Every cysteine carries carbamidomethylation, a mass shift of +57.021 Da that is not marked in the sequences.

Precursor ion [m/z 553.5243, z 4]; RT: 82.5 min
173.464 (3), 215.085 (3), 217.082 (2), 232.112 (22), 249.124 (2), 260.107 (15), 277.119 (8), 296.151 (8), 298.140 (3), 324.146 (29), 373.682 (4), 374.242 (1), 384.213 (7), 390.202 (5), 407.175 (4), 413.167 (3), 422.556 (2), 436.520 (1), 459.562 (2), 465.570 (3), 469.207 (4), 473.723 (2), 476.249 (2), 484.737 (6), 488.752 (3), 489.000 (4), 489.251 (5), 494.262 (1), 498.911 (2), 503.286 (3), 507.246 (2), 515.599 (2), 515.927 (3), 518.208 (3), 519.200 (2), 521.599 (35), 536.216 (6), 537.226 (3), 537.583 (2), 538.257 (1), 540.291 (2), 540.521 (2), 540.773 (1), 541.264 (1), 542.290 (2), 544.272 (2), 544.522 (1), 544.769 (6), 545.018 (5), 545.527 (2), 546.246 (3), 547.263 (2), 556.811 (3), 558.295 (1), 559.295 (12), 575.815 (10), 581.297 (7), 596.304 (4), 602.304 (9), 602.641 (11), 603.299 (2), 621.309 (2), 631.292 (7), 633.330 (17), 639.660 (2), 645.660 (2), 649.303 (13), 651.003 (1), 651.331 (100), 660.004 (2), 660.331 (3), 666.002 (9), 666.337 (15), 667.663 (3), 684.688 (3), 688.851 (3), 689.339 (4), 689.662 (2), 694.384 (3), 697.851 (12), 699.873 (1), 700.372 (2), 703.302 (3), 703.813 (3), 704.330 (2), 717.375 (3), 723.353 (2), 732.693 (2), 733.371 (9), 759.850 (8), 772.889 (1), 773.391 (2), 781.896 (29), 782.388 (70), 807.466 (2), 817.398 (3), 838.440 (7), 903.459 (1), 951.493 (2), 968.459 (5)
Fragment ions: 374.242 y3 +INK; 503.286 y4 +E; 717.375 y6 +DV; 951.493 y8 +PH; 476.249 y8^2+; 540.291 y9^2+ +K; 575.815 y10^2+ +A; 384.213 y10^3+; 633.330 y11^2+ +N[Deamidated]; 422.556 y11^3+; 697.851 y12^2+ +E; 465.570 y12^3+; 733.371 y13^2+ +A; 489.251 y13^3+; 781.896 y14^2+ +P; 521.599 y14^3+; 838.440 y15^2+ +L; 559.295 y15^3+; 602.304 y16^3+ +E; 651.331 y17^3+ +F; 488.752 y17^4+; 260.107 b2 +CV; 407.175 b3 +F; 536.216 b4 +E; 649.303 b5 +L; 817.398 b7 +PA; 498.911 b13^3+; 688.851 y12-H2O^2+; 689.339 y12-NH3^2+; 772.889 y14-H2O^2+; 773.391 y14-NH3^2+; 518.208 b4-H2O; 631.292 b5-H2O; 232.112 a2; 621.309 a5; 249.124 internal FE-CO; 277.119 internal FE; 298.140 internal PAE; 390.202 internal FEL; 413.167 internal PAEN[Deamidated]; 489.000 y17^4+ iso1; 602.641 y16^3+ iso1
Assignment: CVFELPAEN[Deamidated]AKPHDVEINK (confidence 0.99)
Matched intensity: 60%
Order not fixed by the main ion series: C1-V2, P12-H13, D14-V15, I17-K19

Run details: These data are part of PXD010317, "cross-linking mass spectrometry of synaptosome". Taxon: Mus musculus. Recorded for this sample: run type: fraction series; strain: C57BL/6; material: cerebellum; extract: synaptosome fraction; treatment: DSSO cross-linking; fraction: SCX fraction 17. Proteins were digested with trypsin. Instrument: LTQ Orbitrap Elite; fragmentation: CID.